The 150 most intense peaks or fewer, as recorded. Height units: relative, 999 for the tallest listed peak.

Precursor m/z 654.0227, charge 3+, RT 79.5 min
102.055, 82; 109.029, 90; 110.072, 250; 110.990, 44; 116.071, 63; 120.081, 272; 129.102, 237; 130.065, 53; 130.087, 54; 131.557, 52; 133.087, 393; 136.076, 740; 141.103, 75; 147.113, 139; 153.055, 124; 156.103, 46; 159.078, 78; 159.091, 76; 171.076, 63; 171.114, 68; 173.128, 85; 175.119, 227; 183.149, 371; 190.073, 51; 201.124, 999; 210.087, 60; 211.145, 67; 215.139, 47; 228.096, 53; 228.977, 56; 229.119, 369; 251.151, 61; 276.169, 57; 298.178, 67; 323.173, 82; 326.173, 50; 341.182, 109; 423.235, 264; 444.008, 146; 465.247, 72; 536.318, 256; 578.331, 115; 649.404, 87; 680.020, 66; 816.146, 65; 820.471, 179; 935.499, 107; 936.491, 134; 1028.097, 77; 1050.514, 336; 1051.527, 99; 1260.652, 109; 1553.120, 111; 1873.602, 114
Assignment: DILGTSIPLDDGNLLFTR (99%)
Chemical formula: C87H142N22O29
Calculated mass: 1959.0313 Da
Mass error: +7.6 ppm
Intensity explained: 49%
Source protein: DNA-directed RNA polymerase subunit beta' (rpoC, A0AA87NRH8)
Annotated peaks: 120.081 [immonium F], 159.078 [internal GT], 171.114 [internal LG], 175.119 [y1], 183.149 [internal IP-CO], 201.124 [a2], 211.145 [internal IP], 229.119 [b2], 276.169 [y2], 298.178 [internal SIP], 326.173 [internal PLD], 423.235 [y3], 536.318 [y4], 649.404 [y5], 820.471 [y7], 935.499 [y8], 1050.514 [y9], 1260.652 [y11]

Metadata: Sample conditions: material: cell pellet. Digestion enzyme: trypsin. The mass spectrometer used for acquisition was Q Exactive.